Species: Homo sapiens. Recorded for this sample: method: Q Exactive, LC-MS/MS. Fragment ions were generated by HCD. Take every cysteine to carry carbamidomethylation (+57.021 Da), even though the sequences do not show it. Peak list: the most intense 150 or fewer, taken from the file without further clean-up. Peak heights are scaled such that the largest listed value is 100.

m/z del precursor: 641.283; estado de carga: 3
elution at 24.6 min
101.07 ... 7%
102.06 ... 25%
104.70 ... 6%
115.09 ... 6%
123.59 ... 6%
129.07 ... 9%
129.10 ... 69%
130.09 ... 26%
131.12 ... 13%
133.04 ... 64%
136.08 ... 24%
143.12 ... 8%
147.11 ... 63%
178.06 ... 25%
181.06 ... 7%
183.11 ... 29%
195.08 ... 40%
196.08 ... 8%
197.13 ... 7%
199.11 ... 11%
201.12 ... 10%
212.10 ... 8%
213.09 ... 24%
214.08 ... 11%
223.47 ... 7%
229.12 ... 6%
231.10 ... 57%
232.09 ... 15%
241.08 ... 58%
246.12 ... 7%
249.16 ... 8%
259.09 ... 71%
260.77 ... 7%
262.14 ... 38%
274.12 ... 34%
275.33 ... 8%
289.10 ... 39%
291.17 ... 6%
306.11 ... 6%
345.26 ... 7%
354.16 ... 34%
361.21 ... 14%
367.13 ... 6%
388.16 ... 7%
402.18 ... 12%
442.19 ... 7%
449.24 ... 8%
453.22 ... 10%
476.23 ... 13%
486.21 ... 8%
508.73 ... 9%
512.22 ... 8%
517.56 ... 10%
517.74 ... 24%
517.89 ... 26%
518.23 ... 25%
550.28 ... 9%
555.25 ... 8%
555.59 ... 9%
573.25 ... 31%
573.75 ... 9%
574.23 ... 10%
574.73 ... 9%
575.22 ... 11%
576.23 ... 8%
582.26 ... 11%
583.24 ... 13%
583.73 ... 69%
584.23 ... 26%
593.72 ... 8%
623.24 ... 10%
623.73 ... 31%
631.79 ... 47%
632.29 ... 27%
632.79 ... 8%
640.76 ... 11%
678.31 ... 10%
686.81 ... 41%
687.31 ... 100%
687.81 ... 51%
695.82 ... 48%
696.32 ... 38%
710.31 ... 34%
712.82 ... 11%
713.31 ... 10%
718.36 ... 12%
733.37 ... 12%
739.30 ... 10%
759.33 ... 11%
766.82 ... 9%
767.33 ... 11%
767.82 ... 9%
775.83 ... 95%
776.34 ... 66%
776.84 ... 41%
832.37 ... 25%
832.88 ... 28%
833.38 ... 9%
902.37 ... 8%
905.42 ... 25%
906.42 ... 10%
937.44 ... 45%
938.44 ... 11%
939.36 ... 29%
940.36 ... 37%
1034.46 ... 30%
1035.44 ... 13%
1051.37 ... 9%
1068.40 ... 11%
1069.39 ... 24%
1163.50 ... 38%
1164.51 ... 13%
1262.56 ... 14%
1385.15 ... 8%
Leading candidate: EELCQVEEGDKEDVDK
How sure: 99%
Molecular formula: C77H124N20O35S
Bonds covered: 12 of 15
Source protein: Aldehyde dehydrogenase 1A1 (ALDH1A1, P00352)
Taxon: Homo sapiens
Precursor neutral mass: 1920.827 Da
Fragment matches: y1 (147.11), y2 (262.14), y3 (361.21), y4 (476.23), y6 (733.37), y8 (905.42), y8^2 (453.22), y9 (1034.46), y9^2 (517.74), y10 (1163.50), y10^2 (582.26), y11 (1262.56), y11^2 (631.79), y12^2 (695.82), y13^2 (775.83), y13^3 (517.56), y14^2 (832.37), y14^3 (555.25), b2 (259.09), b6 (759.33), y1-H2O (129.10), y1-NH3 (130.09), y9-H2O^2 (508.73), y10-H2O^2 (573.25), y12-H2O^2 (686.81), y12-NH3^2 (687.31), y13-H2O^2 (766.82), y13-NH3^2 (767.33), b2-H2O (241.08), b3-H2O (354.16), a1 (102.06), a2 (231.10), internal-VE-CO (201.12), internal-VE (229.12), internal-LC-CO (246.12), internal-LC (274.12), internal-CQ (289.10), internal-CQV (388.16), internal-LCQ (402.18), Imm-Q (101.07), Imm-C(cam) (133.04), y14^3 M+1 (555.59), y10-H2O^2 M+1 (573.75), y11^2 M+1 (632.29), y11^2 M+2 (632.79), y12-NH3^2 M+1 (687.81), y12^2 M+1 (696.32), y13^2 M+1 (776.34), y13^2 M+2 (776.84), y14^2 M+1 (832.88), y14^2 M+2 (833.38), y8 M+1 (906.42), y10 M+1 (1164.51)